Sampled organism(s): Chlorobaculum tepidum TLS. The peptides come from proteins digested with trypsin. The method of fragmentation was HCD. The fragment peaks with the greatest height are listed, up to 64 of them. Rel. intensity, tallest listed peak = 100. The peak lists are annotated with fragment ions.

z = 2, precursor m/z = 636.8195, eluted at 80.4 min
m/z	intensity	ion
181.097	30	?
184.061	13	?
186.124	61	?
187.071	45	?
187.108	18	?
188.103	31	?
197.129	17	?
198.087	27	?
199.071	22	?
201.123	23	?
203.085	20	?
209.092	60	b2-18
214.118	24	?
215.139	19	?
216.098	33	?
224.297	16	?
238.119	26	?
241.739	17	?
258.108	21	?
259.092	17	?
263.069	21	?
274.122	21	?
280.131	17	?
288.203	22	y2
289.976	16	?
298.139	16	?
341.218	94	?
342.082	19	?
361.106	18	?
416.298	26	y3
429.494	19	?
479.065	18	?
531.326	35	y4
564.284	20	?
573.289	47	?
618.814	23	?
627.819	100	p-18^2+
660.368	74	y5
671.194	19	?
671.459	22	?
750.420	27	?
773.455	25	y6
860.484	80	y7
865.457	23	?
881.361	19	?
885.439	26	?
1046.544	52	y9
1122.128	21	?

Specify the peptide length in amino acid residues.
It has 11 residues.

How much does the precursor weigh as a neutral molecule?
M = (m/z − 1.00728) × 2 = 1271.624 Da.

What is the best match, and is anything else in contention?
EPGESLEDKIR - 90%